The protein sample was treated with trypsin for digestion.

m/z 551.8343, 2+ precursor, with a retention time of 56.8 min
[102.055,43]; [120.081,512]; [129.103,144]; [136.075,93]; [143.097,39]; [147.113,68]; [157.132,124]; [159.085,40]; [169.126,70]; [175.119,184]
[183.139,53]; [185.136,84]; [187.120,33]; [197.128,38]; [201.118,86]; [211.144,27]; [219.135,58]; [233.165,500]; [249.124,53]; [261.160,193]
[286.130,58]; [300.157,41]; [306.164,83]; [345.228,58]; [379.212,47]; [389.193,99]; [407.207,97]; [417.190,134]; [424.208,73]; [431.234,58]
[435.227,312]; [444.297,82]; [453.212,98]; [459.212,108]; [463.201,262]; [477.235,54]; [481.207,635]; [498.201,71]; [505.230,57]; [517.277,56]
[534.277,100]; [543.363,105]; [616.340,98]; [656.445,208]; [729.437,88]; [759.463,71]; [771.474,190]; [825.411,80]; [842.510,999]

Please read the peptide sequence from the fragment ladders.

The neutral mass is 1101.654 Da for the 2+ precursor at m/z 551.8343.

Reading from the C-terminal end, the y series starts at water plus a proton (19.018):
y1 175.119: +156.101 = R
y3 345.228: +170.109 = tentatively A + V, or G + L/I, order unknown
y4 444.297: +99.069 = V
y5 543.363: +99.066 = V
y6 656.445: +113.082 = L/I
y7 771.474: +115.029 = D
y8 842.510: +71.036 = A
The whole peptide (MH+) lies 260.15 above the last y ion, matching tentatively F + L/I, order unknown

What the steps support is [260.15]ADLVV[170.109]R; they leave the rest open. Leu and Ile weigh the same, so both are written L.

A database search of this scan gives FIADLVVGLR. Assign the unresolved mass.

260.15 = FI (calculated 260.152)
170.109 = GL (calculated 170.106)
Total: 1101.655 Da calculated, 1101.654 Da from the precursor.

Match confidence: confident, 99%
Peak labels:
175.119 y1
345.228 y3
444.297 y4
543.363 y5
656.445 y6
771.474 y7
842.510 y8
261.160 b2
233.165 a2
300.157 internal IAD
120.081 imm. F